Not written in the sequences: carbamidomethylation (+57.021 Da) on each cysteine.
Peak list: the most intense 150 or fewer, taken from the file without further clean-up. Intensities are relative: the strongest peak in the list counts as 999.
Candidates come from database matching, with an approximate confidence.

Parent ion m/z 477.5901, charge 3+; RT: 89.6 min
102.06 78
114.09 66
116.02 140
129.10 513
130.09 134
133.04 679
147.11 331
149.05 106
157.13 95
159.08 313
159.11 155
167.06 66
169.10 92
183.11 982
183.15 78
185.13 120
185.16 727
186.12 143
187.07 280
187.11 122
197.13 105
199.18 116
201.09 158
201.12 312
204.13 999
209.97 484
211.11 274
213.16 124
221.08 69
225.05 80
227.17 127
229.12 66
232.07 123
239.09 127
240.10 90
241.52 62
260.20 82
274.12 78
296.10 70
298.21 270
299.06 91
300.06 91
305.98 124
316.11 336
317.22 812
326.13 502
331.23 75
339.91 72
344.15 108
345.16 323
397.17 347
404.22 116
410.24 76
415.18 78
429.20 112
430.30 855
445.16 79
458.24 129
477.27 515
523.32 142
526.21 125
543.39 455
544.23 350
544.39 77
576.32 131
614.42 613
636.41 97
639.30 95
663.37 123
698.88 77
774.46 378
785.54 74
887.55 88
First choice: EVDAELCAILLGK
Estimated confidence: secure
Modifications: only the fixed ones | Elemental formula: C62H107N15O21S | Theoretical neutral mass: 1429.7487 Da | Precursor error: -0.1 ppm | Cleavages seen: 11 of 12 | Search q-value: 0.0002 | Source protein: Alpha-subunit of electron transfer flavoprotein (etfA1, Q188I8) | Protein positions: 41-53 | Precursor neutral mass: 1429.748 Da
Fragment matches:
a1+: 102.06
y1-H2O+: 129.10
y1-NH3+: 130.09
Imm-C(cam): 133.04
y1+: 147.11
int AI-CO: 157.13
int DA-CO: 159.08
y3++: 159.11
int AI: 185.13
y2-H2O+: 186.12
int DA: 187.07
y2-NH3+: 187.11
int IL-CO: 199.18
int AE: 201.09
a2+: 201.12
y2+: 204.13
b2-H2O+: 211.11
int IL: 227.17
b2+: 229.12
int CA: 232.07
int LC: 274.12
int AIL: 298.21
int DAE: 316.11
y3+: 317.22
b3-H2O+: 326.13
b3+: 344.15
int LCA: 345.16
b4-H2O+: 397.17
b4+: 415.18
int DAEL: 429.20
y4+: 430.30
int LCAI: 458.24
b5-H2O+: 526.21
y5+: 543.39
b5+: 544.23
y5+ M+1: 544.39
y6+: 614.42
b6-H2O+: 639.30
y7+: 774.46
y8+: 887.55

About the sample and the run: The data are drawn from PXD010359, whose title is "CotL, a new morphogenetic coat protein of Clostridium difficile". The sample originates from Clostridioides difficile 630. Experimental condition: strain: 630; material: spores; extract: total spore proteins, urea 8 M. Proteolysis: trypsin. The peptide ions were fragmented by HCD; the mass spectrometer was Q Exactive HF.